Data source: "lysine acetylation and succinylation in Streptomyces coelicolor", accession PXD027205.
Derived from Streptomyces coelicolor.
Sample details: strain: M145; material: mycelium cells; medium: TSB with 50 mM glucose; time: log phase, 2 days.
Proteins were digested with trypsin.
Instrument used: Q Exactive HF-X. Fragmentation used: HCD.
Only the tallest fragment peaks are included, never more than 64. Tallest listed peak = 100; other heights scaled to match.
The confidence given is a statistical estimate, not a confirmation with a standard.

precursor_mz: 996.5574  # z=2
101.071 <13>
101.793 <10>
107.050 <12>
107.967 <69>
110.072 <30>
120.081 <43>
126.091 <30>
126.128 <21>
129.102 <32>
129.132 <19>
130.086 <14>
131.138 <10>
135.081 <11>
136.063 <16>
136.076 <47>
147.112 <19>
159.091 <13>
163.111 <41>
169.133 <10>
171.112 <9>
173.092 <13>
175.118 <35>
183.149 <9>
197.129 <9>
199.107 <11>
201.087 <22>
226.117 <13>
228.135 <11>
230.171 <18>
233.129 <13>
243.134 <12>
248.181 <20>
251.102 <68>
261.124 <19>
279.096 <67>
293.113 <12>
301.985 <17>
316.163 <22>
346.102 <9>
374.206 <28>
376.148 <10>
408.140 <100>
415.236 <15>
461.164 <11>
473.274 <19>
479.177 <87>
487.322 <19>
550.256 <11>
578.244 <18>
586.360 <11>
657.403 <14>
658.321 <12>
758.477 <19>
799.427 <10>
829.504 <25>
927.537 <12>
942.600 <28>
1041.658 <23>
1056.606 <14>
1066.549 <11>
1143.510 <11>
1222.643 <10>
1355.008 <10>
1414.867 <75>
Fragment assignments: {"147.112": "y1", "487.322": "y5", "758.477": "y7", "829.504": "y8", "942.600": "y9", "1041.658": "y10", "1414.867": "y13", "279.096": "b2", "408.140": "b3", "479.177": "b4", "578.244": "b5", "129.102": "y1-H2O", "130.086": "y1-NH3", "461.164": "b4-H2O", "251.102": "a2", "169.133": "internal VP-CO", "171.112": "internal AV", "173.092": "internal AT", "197.129": "internal VP", "201.087": "internal EA", "233.129": "internal PY-CO", "261.124": "internal PY", "293.113": "internal YE", "374.206": "internal PYL", "473.274": "internal VPYL", "586.360": "internal PYLVL", "126.091": "Imm-K(ac)-NH3", "136.076": "Imm-Y"}
Putative peptide: DYEAVPYLVLATK(+42.01)AGLVK, 0.99
Mods: acetylation on K13 | Molecular formula: C94H150N20O27 | Precursor mass error: +1.2 ppm | Share of listed intensity explained: 58% | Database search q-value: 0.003 | From protein: DNA gyrase subunit A (gyrA, P35885) | Protein's organism: Streptomyces coelicolor | Order taken from the database: D1-Y2, P6-L8, T12-K13, A14-V17